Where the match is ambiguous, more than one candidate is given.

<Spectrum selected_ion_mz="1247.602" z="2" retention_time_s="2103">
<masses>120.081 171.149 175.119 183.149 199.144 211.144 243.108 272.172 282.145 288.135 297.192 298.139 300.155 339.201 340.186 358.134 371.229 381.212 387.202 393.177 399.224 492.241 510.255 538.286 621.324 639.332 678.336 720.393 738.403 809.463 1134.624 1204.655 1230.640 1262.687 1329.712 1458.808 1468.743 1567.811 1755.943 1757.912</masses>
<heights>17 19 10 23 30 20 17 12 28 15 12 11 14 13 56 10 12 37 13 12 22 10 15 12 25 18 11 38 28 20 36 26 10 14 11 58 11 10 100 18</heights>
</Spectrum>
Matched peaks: 199.144: b2, 678.336: b13 2+, 1468.743: b14, 1567.811: b15, 171.149: a2, 120.081: imm F
Leading candidate: VVFSAPAKDDSHTIVMGVNQDTY, low

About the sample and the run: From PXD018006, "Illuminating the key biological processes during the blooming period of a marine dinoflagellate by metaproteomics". Organism(s): Prorocentrum donghaiense. Recorded for this sample: material: cells (field phytoplankton); setting: coastal sea, dinoflagellate bloom area; extract: tryptic peptides, high-pH reversed-phase fraction. Enzymatic digestion was performed using trypsin. Data were collected with HCD fragmentation on Q Exactive HF.